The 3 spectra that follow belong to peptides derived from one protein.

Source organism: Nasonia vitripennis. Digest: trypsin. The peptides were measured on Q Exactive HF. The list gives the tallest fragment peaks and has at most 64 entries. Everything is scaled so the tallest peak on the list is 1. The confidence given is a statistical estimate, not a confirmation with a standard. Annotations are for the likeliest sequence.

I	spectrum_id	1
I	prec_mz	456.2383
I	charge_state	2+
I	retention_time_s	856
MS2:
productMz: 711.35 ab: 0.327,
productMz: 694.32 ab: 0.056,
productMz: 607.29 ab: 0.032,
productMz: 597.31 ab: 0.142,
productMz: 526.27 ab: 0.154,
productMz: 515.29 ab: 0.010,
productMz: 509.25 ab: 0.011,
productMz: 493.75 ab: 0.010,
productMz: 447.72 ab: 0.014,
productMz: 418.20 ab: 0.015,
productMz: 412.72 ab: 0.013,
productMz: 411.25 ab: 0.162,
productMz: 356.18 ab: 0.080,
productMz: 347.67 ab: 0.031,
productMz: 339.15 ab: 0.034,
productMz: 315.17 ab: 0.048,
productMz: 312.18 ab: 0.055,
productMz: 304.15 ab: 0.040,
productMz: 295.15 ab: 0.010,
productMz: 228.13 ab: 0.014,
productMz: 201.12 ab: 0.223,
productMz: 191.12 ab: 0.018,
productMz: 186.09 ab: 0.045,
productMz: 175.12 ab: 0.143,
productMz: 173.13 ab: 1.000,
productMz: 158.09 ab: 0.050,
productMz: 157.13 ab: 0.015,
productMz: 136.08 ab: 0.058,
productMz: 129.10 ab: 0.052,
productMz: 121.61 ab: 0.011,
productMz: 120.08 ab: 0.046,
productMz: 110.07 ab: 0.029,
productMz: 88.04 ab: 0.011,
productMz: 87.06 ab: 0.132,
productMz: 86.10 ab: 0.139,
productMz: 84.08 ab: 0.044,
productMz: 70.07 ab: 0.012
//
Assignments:
y1 175.12
y2 312.18
y3 411.25
y4 526.27
y5 597.31
y6 711.35
y6++ 356.18
y7++ 412.72
b2 201.12
b3 315.17
y1-NH3 158.09
y2-NH3 295.15
y4-NH3 509.25
y6-NH3 694.32
y6-NH3++ 347.67
a2 173.13
p-NH3++ 447.72
int NA 186.09
int LN 228.13
immonium L/I 86.10
immonium N 87.06
immonium D 88.04
immonium H 110.07
Ranked matches:
#1 SLNADVHR | high

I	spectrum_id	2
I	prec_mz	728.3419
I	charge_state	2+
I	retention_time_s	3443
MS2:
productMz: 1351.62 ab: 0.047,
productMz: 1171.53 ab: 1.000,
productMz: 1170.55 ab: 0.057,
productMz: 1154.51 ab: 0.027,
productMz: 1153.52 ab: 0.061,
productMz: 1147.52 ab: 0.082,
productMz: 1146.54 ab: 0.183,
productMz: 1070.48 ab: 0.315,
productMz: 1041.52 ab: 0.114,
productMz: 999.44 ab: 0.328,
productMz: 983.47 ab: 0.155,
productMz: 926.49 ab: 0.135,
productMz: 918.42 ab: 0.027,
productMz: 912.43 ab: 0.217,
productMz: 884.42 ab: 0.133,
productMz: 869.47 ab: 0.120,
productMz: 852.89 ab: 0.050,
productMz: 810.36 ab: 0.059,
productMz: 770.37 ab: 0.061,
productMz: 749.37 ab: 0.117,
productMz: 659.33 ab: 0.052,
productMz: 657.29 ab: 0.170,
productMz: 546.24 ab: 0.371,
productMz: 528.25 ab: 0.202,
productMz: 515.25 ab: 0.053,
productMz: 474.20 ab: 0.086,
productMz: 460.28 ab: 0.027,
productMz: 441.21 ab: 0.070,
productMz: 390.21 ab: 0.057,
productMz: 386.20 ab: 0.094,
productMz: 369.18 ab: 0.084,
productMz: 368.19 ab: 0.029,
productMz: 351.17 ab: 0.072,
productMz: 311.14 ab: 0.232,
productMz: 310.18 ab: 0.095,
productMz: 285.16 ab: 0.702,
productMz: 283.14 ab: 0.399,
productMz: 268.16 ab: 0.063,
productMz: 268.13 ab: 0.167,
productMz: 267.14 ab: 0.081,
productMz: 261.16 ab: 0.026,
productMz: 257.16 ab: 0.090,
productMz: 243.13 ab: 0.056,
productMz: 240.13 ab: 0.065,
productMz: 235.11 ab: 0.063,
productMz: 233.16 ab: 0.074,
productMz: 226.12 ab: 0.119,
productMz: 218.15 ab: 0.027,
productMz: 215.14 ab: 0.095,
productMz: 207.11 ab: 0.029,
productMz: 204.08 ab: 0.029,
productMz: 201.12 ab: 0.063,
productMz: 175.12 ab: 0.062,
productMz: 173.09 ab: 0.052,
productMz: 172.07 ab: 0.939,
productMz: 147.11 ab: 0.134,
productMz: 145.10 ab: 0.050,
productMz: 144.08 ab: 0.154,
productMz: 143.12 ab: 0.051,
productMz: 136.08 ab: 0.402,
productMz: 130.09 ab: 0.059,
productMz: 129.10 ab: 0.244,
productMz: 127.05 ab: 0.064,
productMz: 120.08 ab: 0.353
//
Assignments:
y1 147.11
y2 310.18
y3 441.21
y4 528.25
y5 657.29
y6 770.37
y7 884.42
y8 999.44
y9 1070.48
y10 1171.53
b2 172.07
b3 285.16
b4 386.20
y1-H2O 129.10
y1-NH3 130.09
y10-H2O 1153.52
y10-NH3 1154.51
b3-H2O 267.14
b3-NH3 268.13
b4-H2O 368.19
b4-NH3 369.18
a2 144.08
a3 257.16
int TA-CO 145.10
int TA 173.09
int IT 215.14
int IE 243.13
immonium Y 136.08
Ranked matches:
#1 NGITADNIESMYK | high

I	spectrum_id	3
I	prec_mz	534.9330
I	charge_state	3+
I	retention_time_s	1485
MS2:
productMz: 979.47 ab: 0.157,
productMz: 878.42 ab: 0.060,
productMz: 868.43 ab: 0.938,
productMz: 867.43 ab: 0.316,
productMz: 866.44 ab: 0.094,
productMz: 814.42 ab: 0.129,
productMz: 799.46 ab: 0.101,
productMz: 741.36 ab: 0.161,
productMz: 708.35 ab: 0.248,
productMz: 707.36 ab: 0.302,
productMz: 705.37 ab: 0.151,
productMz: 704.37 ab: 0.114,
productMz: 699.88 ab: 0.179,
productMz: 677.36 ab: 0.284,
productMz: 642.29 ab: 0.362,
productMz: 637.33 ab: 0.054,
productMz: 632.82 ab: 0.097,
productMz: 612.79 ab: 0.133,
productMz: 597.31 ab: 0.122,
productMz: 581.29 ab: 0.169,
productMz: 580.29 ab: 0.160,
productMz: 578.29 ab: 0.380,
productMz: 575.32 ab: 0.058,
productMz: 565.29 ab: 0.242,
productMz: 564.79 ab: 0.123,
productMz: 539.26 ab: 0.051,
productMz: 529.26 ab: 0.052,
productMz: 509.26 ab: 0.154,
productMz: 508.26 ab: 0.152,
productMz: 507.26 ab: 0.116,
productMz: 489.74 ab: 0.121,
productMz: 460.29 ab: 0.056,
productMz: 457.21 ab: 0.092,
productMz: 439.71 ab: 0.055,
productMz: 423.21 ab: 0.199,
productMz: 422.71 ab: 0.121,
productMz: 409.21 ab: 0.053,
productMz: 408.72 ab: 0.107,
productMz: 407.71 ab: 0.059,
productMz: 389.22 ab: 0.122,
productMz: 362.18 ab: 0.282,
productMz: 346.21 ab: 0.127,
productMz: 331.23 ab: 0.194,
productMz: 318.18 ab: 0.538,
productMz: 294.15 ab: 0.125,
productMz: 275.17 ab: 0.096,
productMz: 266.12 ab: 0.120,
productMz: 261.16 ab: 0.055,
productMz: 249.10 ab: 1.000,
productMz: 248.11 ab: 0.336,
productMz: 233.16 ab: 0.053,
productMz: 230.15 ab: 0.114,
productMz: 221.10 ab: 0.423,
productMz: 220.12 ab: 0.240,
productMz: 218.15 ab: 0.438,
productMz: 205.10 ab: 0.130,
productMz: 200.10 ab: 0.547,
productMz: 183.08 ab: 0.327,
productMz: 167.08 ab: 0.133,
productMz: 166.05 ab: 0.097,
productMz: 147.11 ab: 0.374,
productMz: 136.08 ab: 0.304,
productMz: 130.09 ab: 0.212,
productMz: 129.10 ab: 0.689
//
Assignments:
y1 147.11
y2 294.15
y3 457.21
y5 642.29
y6 741.36
y7 878.42
y7++ 439.71
y9++ 539.26
y10++ 612.79
b2 266.12
b5 597.31
y1-H2O 129.10
y1-NH3 130.09
y2-CH4SO 230.15
y4-CH4SO 507.26
y5-CH4SO 578.29
y6-CH4SO 677.36
y7-CH4SO 814.42
y7-CH4SO++ 407.71
b2-H2O 248.11
b2-NH3 249.10
b3-NH3 362.18
b4-H2O 508.26
b4-NH3 509.26
b5-NH3 580.29
b6-H2O 707.36
b6-NH3 708.35
b7-H2O++ 422.71
b7-NH3++ 423.21
b10-H2O++ 564.79
b10-NH3++ 565.29
p-NH3+++ 529.26
int AQ 200.10
int IF-CO 233.16
int IF 261.16
immonium Y 136.08
Ranked matches:
#1 QHIFAQHVANYM(+15.99)K | high

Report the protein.
Large ribosomal subunit protein uL18 (A0A7M7GB40).

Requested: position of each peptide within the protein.
SLNADVHR (189-196), QHIFAQHVANYMK (197-209), NGITADNIESMYK (229-241).

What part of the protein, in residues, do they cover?
covered=34; length=297 residues; coverage=11%